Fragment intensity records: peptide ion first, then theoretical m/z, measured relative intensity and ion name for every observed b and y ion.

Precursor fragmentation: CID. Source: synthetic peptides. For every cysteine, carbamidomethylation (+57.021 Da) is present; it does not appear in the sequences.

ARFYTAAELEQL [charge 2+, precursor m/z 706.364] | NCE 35
228.146[1] = b(2)
260.160[12] = y(2)
375.214[1] = b(3)
389.203[9] = y(3)
391.203[1] = b(7)++
455.725[4] = b(8)++
502.287[18] = y(4)
512.267[16] = b(9)++
538.277[13] = b(4)
576.788[37] = b(10)++
631.330[34] = y(5)
639.325[13] = b(5)
640.817[100] = b(11)++
710.362[7] = b(6)
773.404[6] = y(7)
781.399[45] = b(7)
874.452[8] = y(8)
910.442[67] = b(8)
1023.526[62] = b(9)
1037.515[1] = y(9)
1152.568[61] = b(10)
1184.583[4] = y(10)
1280.627[2] = b(11)

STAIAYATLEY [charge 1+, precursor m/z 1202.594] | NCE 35
373.208[1] = b(4)
424.208[1] = y(3)
444.245[2] = b(5)
525.255[1] = y(4)
596.293[2] = y(5)
607.309[6] = b(6)
678.346[14] = b(7)
759.356[8] = y(6)
779.393[18] = b(8)
830.393[7] = y(7)
892.477[47] = b(9)
943.477[1] = y(8)
1014.514[2] = y(9)
1021.520[100] = b(10)
1115.562[1] = y(10)

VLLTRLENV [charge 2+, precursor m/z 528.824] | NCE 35
213.160[35] = b(2)
232.129[21] = y(2)
292.200[1] = b(5)++
315.682[1] = y(5)++
326.244[9] = b(3)
348.742[1] = b(6)++
361.172[6] = y(3)
366.206[1] = y(6)++
422.748[22] = y(7)++
427.292[4] = b(4)
470.285[25] = b(8)++
474.256[8] = y(4)
479.290[4] = y(8)++
583.393[14] = b(5)
630.357[10] = y(5)
696.477[20] = b(6)
731.405[36] = y(6)
825.519[52] = b(7)
844.489[100] = y(7)
939.562[8] = b(8)
957.573[5] = y(8)

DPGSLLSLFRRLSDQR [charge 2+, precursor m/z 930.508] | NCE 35
303.178[2] = y(2)
357.140[1] = b(4)
418.204[1] = y(3)
470.225[1] = b(5)
505.237[1] = y(4)
539.299[1] = y(8)++
583.309[1] = b(6)
618.321[1] = y(5)
621.851[1] = b(11)++
639.357[1] = y(10)++
670.341[1] = b(7)
678.393[1] = b(12)++
721.909[4] = b(13)++
752.441[1] = y(12)++
774.422[1] = y(6)
779.423[2] = b(14)++
783.425[1] = b(8)
795.957[10] = y(13)++
824.468[2] = y(14)++
843.452[9] = b(15)++
872.995[100] = y(15)++
930.493[1] = b(9)
930.523[1] = y(7)
1077.591[1] = y(8)
1086.594[1] = b(10)
1190.675[1] = y(9)
1242.695[1] = b(11)
1277.707[1] = y(10)
1355.779[1] = b(12)
1390.791[1] = y(11)
1442.811[3] = b(13)
1557.838[3] = b(14)
1685.897[1] = b(15)

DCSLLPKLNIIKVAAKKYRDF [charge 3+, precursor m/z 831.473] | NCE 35
276.065[2] = b(2)
281.113[1] = y(2)
363.097[2] = b(3)
407.710[1] = b(7)++
437.214[2] = y(3)
464.252[1] = b(8)++
464.256[1] = y(7)++
476.181[3] = b(4)
521.273[1] = b(9)++
549.309[2] = y(9)++
589.265[5] = b(5)
600.278[5] = y(4)
613.356[3] = y(10)++
634.358[1] = b(11)++
669.898[2] = y(11)++
686.318[2] = b(6)
698.405[3] = b(12)++
726.440[3] = y(12)++
728.373[11] = y(5)
783.458[14] = b(14)++
783.462[14] = y(13)++
814.413[5] = b(7)
818.976[4] = b(15)++
840.004[3] = y(14)++
856.468[7] = y(6)
883.024[3] = b(16)++
904.051[4] = y(15)++
927.497[7] = b(8)
927.505[7] = y(7)
947.071[3] = b(17)++
952.578[100] = y(16)++
998.542[10] = y(8)
1009.120[24] = y(17)++
1028.603[2] = b(18)++
1041.540[2] = b(9)
1065.662[5] = y(18)++
1097.610[6] = y(9)
1106.654[4] = b(19)++
1109.178[5] = y(19)++
1154.624[2] = b(10)
1164.167[10] = b(20)++
1189.193[1] = y(20)++
1225.705[3] = y(10)
1267.708[2] = b(11)
1338.789[1] = y(11)
1395.803[1] = b(12)
1451.873[1] = y(12)
1494.871[1] = b(13)
1565.908[1] = b(14)
1565.916[1] = y(13)
1636.945[1] = b(15)
1679.000[1] = y(14)

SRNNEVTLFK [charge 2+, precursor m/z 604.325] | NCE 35
244.140[2] = b(2)
294.181[33] = y(2)
301.138[1] = b(5)++
304.194[1] = y(5)++
350.672[1] = b(6)++
358.183[5] = b(3)
401.196[6] = b(7)++
407.265[13] = y(3)
457.738[6] = b(8)++
472.226[13] = b(4)
482.759[1] = y(8)++
508.313[21] = y(4)
531.272[3] = b(9)++
560.809[1] = y(9)++
601.269[1] = b(5)
607.381[1] = y(5)
700.337[22] = b(6)
736.424[2] = y(6)
801.385[29] = b(7)
850.467[2] = y(7)
914.469[100] = b(8)
964.510[9] = y(8)
1061.537[63] = b(9)

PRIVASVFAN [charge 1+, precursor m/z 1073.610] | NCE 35
351.166[1] = y(3)
367.245[2] = b(3)
450.235[1] = y(4)
466.314[5] = b(4)
537.267[4] = y(5)
537.351[4] = b(5)
608.304[1] = y(6)
624.383[5] = b(6)
707.372[1] = y(7)
723.451[8] = b(7)
820.456[1] = y(8)
870.520[42] = b(8)
941.557[100] = b(9)
976.557[2] = y(9)

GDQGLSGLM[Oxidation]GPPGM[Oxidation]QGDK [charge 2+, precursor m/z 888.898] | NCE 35
262.140[1] = y(2)
301.114[2] = b(3)
319.161[6] = y(3)
358.136[2] = b(4)
447.220[8] = y(4)
471.220[8] = b(5)
525.223[1] = y(10)++
558.252[10] = b(6)
594.255[5] = y(5)
610.276[1] = y(12)++
615.273[3] = b(7)
651.277[8] = y(6)
653.792[7] = y(13)++
710.334[21] = y(14)++
728.357[13] = b(8)
738.845[22] = y(15)++
748.329[17] = y(7)
802.874[29] = y(16)++
845.382[75] = y(8)
860.387[1] = y(17)++
875.393[31] = b(9)
902.404[100] = y(9)
932.414[25] = b(10)
1029.467[7] = b(11)
1049.439[56] = y(10)
1126.520[3] = b(12)
1162.523[12] = y(11)
1183.541[4] = b(13)
1219.545[58] = y(12)
1306.577[71] = y(13)
1330.577[10] = b(14)
1419.661[3] = y(14)
1458.635[10] = b(15)
1476.682[5] = y(15)
1515.657[3] = b(16)
1630.684[8] = b(17)

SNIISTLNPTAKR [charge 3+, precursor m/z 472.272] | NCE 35
152.111[1] = y(2)++
175.119[2] = y(1)
202.082[23] = b(2)
238.153[1] = y(4)++
303.214[1] = y(2)
315.166[20] = b(3)
343.701[2] = y(6)++
374.251[1] = y(3)
400.243[8] = y(7)++
428.250[11] = b(4)
450.767[17] = y(8)++
475.299[1] = y(4)
494.283[100] = y(9)++
515.282[2] = b(5)
550.825[85] = y(10)++
572.352[2] = y(5)
607.367[44] = y(11)++
616.330[1] = b(6)
664.388[2] = y(12)++
686.394[1] = y(6)
729.414[1] = b(7)
799.478[1] = y(7)
843.457[1] = b(8)
900.526[1] = y(8)
940.510[1] = b(9)
987.558[1] = y(9)
1100.642[1] = y(10)

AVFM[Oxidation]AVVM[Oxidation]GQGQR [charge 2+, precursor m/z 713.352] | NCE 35
303.178[5] = y(2)
318.181[6] = b(3)
360.199[43] = y(3)
396.195[1] = y(7)++
465.217[17] = b(4)
488.258[12] = y(4)
536.254[26] = b(5)
545.279[71] = y(5)
554.766[19] = y(10)++
628.300[73] = y(11)++
635.322[64] = b(6)
677.834[6] = y(12)++
692.314[81] = y(6)
734.391[39] = b(7)
791.383[100] = y(7)
881.426[55] = b(8)
890.451[36] = y(8)
938.447[10] = b(9)
961.488[33] = y(9)
1066.506[44] = b(10)
1108.524[8] = y(10)
1123.527[7] = b(11)
1251.586[15] = b(12)
1255.592[3] = y(11)

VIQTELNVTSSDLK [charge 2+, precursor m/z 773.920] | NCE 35
260.197[6] = y(2)
341.218[12] = b(3)
375.206[6] = y(7)++
375.224[6] = y(3)
432.227[1] = y(8)++
442.266[5] = b(4)
462.256[11] = y(4)
488.769[1] = y(9)++
549.288[33] = y(5)
553.290[20] = y(10)++
571.309[28] = b(5)
650.336[74] = y(6)
667.844[97] = y(12)++
684.393[22] = b(6)
724.386[7] = y(13)++
749.404[21] = y(7)
798.436[7] = b(7)
863.447[59] = y(8)
897.504[34] = b(8)
976.531[100] = y(9)
998.552[18] = b(9)
1085.584[5] = b(10)
1105.573[21] = y(10)
1172.616[6] = b(11)
1206.621[46] = y(11)
1287.643[4] = b(12)
1334.680[13] = y(12)
1400.727[7] = b(13)
1447.764[1] = y(13)

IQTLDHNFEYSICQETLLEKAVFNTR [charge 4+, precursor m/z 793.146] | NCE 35
242.150[3] = b(2)
269.143[1] = y(4)++
276.167[2] = y(2)
322.179[1] = y(8)+++
343.198[4] = b(3)
354.195[1] = y(6)++
354.687[1] = b(6)++
359.873[1] = y(9)+++
390.210[3] = y(3)
397.568[4] = y(10)+++
411.709[3] = b(7)++
431.250[3] = y(11)+++
456.282[6] = b(4)
485.243[2] = b(8)++
537.278[17] = y(4)
539.306[10] = y(9)++
549.764[11] = b(9)++
570.294[17] = y(14)+++
571.309[3] = b(5)
595.848[8] = y(10)++
631.296[8] = b(10)++
636.346[11] = y(5)
637.000[11] = y(16)+++
646.372[16] = y(11)++
674.812[17] = b(11)++
691.354[24] = y(17)+++
707.383[8] = y(6)
708.367[14] = b(6)
710.893[32] = y(12)++
731.354[24] = b(12)++
734.368[10] = y(18)+++
821.734[8] = b(20)+++
822.410[8] = b(7)
854.938[100] = y(14)++
875.399[6] = b(14)++
878.435[7] = b(22)+++
905.434[10] = y(22)+++
911.480[73] = y(15)++
927.458[8] = b(23)+++
939.920[9] = b(15)++
954.996[36] = y(16)++
964.521[6] = y(8)
965.472[6] = b(24)+++
969.479[33] = b(8)
990.444[3] = b(16)++
999.155[7] = b(25)+++
1036.528[55] = y(17)++
1046.986[7] = b(17)++
1077.605[4] = y(9)
1098.521[15] = b(9)
1101.049[5] = y(18)++
1103.528[6] = b(18)++
1168.049[4] = b(19)++
1174.583[1] = y(19)++
1190.689[2] = y(10)
1231.605[4] = y(20)++
1261.585[9] = b(10)
1291.737[2] = y(11)
1300.134[1] = y(21)++
1348.617[4] = b(11)
1390.684[1] = b(23)++
1420.779[1] = y(12)
1461.701[4] = b(12)
1621.732[1] = b(13)
1749.790[1] = b(14)

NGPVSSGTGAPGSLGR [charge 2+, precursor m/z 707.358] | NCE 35
232.140[3] = y(2)
269.124[2] = b(3)
345.224[4] = y(3)
368.193[5] = b(4)
408.222[1] = y(9)++
432.257[2] = y(4)
436.733[1] = y(10)++
455.225[3] = b(5)
480.249[1] = y(11)++
489.278[4] = y(5)
542.257[3] = b(6)
573.299[1] = y(13)++
586.331[100] = y(6)
599.278[1] = b(7)
621.826[44] = y(14)++
650.336[14] = y(15)++
657.368[12] = y(7)
700.326[2] = b(8)
714.389[22] = y(8)
757.348[3] = b(9)
815.437[11] = y(9)
828.385[21] = b(10)
872.458[28] = y(10)
925.437[1] = b(11)
959.490[29] = y(11)
982.459[1] = b(12)
1046.522[39] = y(12)
1069.491[2] = b(13)
1145.591[1] = y(13)
1182.575[3] = b(14)
1239.596[1] = b(15)
1242.644[1] = y(14)
1299.665[1] = y(15)